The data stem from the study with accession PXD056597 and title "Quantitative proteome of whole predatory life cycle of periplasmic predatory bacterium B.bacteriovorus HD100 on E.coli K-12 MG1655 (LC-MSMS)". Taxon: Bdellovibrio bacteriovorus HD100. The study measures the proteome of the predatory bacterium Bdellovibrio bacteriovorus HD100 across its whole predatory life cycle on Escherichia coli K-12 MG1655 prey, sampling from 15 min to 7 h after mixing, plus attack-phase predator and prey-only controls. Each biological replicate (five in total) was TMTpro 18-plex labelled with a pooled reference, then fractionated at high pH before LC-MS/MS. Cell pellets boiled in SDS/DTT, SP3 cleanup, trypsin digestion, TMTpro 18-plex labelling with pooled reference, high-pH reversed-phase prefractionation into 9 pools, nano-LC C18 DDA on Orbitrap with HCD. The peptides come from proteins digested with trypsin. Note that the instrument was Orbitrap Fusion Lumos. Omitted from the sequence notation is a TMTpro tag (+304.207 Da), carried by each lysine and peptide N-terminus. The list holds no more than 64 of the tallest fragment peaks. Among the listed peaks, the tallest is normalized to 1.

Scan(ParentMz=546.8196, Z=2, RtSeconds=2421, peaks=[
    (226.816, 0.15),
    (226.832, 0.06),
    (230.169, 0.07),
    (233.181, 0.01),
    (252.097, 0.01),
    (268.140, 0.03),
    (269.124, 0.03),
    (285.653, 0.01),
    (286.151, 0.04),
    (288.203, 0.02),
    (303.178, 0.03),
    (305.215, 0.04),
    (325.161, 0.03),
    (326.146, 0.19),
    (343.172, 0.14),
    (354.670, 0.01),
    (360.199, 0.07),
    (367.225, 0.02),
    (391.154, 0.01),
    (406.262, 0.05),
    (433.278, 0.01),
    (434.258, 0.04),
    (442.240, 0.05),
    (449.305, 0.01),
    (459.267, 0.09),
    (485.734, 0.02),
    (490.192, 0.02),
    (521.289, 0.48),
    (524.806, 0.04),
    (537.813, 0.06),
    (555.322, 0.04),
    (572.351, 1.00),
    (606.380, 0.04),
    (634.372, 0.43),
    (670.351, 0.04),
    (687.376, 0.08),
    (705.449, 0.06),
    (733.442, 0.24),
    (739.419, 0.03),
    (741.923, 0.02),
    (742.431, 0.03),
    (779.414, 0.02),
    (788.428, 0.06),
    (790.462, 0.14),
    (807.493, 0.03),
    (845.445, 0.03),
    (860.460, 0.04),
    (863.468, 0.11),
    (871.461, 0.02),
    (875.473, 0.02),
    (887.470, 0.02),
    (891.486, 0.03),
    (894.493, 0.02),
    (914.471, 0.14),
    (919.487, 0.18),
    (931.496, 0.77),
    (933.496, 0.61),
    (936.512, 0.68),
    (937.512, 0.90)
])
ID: TDLVGQR [firm, 99%]
Precursor error: -1.2 ppm | Bond coverage: 5 of 6 | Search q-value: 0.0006
Peak identities:
m/z 286.151: y2-NH3
m/z 303.178: y2
m/z 305.215: cleaved tag
m/z 343.172: y3-NH3
m/z 360.199: y3
m/z 406.262: b1
m/z 442.240: y4-NH3
m/z 459.267: y4
m/z 521.289: b2
m/z 537.813: parent-H2O²⁺
m/z 555.322: y5-NH3
m/z 572.351: y5
m/z 606.380: a3
m/z 634.372: b3
m/z 670.351: y6-NH3
m/z 687.376: y6
m/z 705.449: a4
m/z 733.442: b4
m/z 790.462: b5